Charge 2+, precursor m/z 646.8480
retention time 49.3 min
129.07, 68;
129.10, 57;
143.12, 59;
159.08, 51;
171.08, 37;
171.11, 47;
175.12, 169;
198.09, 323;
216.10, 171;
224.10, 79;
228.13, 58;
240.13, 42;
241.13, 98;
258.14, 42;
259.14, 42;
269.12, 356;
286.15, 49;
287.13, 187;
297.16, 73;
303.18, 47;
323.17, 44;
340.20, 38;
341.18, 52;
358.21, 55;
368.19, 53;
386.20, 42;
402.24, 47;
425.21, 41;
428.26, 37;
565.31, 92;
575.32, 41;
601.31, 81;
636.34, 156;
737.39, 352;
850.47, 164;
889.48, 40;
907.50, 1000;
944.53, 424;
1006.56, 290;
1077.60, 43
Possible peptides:
#1 GASAVGLTAYVQR - near certain, 99%
Chemical formula: C56H93N17O18; Calculated monoisotopic mass: 1291.6884 Da; Precursor mass error: -5.4 ppm; Explained intensity: 79%; Cleavages seen: 11 of 12; Protein: DNA replication licensing factor MCM2 (Mcm2, P97310); Specificity: one end was not made by the enzyme; Residues whose order the peaks leave open: G1-A2
Assignments:
175.12,y1
303.18,y2
402.24,y3
565.31,y4
636.34,y5
737.39,y6
850.47,y7
907.50,y8
1006.56,y9
1077.60,y10
129.07,b2
216.10,b3
287.13,b4
386.20,b5
286.15,y2-NH3
889.48,y8-H2O
198.09,b3-H2O
269.12,b4-H2O
368.19,b5-H2O
425.21,b6-H2O
259.14,a4
358.21,a5
143.12,internal AV-CO
159.08,internal AS
171.11,internal AV
228.13,internal VQ
240.13,internal SAV-H2O
258.14,internal SAV

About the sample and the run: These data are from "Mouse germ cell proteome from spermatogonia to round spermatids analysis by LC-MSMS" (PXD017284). Taxonomy: Mus musculus. Conditions of this sample: material: male germ cells; fraction: fraction 5. The digesting enzyme was trypsin. How were the spectra acquired? On Q Exactive HF, using HCD.